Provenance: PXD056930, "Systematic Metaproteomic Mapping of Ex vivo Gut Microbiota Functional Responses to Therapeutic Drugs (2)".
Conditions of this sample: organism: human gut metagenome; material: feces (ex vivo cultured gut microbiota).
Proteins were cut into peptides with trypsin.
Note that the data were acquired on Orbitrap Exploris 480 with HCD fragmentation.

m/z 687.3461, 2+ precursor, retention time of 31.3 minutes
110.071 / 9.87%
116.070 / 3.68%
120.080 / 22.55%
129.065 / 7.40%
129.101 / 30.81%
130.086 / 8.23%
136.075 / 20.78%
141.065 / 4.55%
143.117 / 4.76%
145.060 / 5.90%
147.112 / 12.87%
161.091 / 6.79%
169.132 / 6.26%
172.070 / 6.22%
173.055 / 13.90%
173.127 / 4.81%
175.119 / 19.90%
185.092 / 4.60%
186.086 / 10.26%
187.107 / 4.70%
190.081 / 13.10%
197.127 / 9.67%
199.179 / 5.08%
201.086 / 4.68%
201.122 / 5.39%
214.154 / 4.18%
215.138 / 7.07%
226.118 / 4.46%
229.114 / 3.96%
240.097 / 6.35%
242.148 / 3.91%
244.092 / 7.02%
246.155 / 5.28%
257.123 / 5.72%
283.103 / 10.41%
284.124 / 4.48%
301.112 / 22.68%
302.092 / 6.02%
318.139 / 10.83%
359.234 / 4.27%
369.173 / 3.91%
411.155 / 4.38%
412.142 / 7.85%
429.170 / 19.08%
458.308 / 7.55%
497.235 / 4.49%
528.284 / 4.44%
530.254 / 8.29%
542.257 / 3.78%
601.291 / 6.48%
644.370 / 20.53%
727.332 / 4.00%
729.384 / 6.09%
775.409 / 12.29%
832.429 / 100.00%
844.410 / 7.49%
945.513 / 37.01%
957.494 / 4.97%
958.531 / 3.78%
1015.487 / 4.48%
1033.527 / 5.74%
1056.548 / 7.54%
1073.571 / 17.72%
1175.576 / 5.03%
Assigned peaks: 175.119 (y1); 246.155 (y2); 359.234 (y3); 458.308 (y4); 644.370 (y6); 775.409 (y7); 832.429 (y8); 945.513 (y9); 1073.571 (y10); 173.055 (b2); 301.112 (b3); 429.170 (b4); 542.257 (b5); 1056.548 (y10-NH3); 528.284 (y10-H2O++); 283.103 (b3-H2O); 411.155 (b4-H2O); 412.142 (b4-NH3); 145.060 (a2); 214.154 (internal QI-CO); 242.148 (internal QI); 257.123 (internal QQ)
Best match: DGQQIGMGEVLAR (very strong)
Modifications: none
Chemical formula: C56H96N18O20S
Calculated monoisotopic mass: 1372.6769 Da
Mass error: +0.5 ppm
Intensity explained: 51%
Backbone bonds with an ion: 10 of 12
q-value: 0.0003
Neutral mass: 1372.678 Da
Order not shown by the fragments: D1-G2, G8-E9
Further peaks fit a co-eluting peptide: GGAEFM[+15.9949]DYSMIDKAPEER [z=3] - 186.086 (b3); 530.254 (y4); 601.291 (y5); 729.384 (y6); 844.410 (y7); 957.494 (y8)